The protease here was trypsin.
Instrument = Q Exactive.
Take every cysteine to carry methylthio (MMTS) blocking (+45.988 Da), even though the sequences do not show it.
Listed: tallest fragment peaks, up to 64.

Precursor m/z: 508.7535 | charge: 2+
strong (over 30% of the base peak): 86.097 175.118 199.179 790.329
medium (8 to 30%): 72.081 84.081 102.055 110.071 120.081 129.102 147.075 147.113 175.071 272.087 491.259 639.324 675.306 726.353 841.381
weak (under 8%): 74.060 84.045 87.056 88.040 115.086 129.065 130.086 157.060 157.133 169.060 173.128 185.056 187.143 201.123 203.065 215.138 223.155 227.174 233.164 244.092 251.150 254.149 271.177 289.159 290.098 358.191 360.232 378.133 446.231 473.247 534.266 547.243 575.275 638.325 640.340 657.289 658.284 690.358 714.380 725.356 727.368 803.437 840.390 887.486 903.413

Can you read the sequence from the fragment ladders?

The precursor m/z of 508.7535 at charge 2+ translates to a neutral mass of 1015.492 Da.

The y series is read from the C-terminus and starts from water plus a proton (19.018):
y1 175.118: +156.100 = R
y2 289.159: +114.041 = N
y4 547.243: +258.084 = possibly E + E
y5 675.306: +128.063 = Q
y6 790.329: +115.023 = D
y7 903.413: +113.084 = L/I
Taking the last y ion from MH+ leaves 113.09 = L/I

Combined: LLDQ[gap 258.084]NR. These steps give only the mass of each gap. I and L are not distinguished.

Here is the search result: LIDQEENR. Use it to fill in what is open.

258.084: EE, 258.085 by calculation
Total: 1015.493 Da calculated, 1015.492 Da from the precursor.

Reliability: 0.99
Fragment assignments: 175.118 = y1, 289.159 = y2, 547.243 = y4, 675.306 = y5, 790.329 = y6, 903.413 = y7, 227.174 = b2, 657.289 = y5-H2O, 199.179 = a2, 244.092 = internal-DQ, 84.045 = immonium E-H2O, 86.097 = immonium L/I, 87.056 = immonium N, 88.040 = immonium D, 102.055 = immonium E